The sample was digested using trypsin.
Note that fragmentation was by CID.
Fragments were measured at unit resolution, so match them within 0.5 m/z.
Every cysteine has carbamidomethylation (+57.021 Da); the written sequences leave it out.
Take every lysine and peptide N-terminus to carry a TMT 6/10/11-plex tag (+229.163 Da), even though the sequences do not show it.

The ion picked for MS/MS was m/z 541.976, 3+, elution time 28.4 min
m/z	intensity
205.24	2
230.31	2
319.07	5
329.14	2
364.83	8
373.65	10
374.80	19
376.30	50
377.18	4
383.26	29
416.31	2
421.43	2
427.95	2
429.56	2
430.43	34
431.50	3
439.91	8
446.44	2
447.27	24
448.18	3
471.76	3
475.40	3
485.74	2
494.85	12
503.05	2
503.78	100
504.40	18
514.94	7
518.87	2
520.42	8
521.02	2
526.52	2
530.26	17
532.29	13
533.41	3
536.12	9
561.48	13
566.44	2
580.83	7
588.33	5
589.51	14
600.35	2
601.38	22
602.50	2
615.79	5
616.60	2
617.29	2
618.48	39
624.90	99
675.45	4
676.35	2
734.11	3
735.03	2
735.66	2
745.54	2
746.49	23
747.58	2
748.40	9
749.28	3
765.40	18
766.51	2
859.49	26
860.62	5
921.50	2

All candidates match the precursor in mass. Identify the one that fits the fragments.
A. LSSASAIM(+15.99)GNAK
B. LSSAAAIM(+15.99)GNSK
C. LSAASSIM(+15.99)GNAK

Which one? A, LSSASAIM(+15.99)GNAK. Matches among the b and y ions: 14 for A, 5 for B and 11 for C.

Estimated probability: 0.99
Assigned peaks: 364.83: b6-H2O(2+) | 373.65: b6(2+) | 376.30: y1 | 377.18: y1 iso1 | 383.26: y5(2+) | 421.43: b7-H2O(2+) | 430.43: b7(2+) or b2 | 439.91: y6(2+) | 447.27: y2 | 448.18: y2 iso1 | 475.40: y7(2+) | 494.85: b8-H2O(2+) | 503.78: b8(2+) | 532.29: b9(2+) | 536.12: precursor-H2O(3+) | 561.48: y3 | 588.33: b4 | 589.51: b10(2+) | 600.35: y4-H2O | 601.38: y4-NH3 | 602.50: y4-NH3 iso1 | 618.48: y4 | 624.90: b11(2+) | 675.45: b5 | 676.35: b5 iso1 | 746.49: b6 | 747.58: b6 iso1 | 748.40: y5-NH3 | 749.28: y5-NH3 iso1 | 765.40: y5 | 766.51: y5 iso1 | 859.49: b7 | 860.62: b7 iso1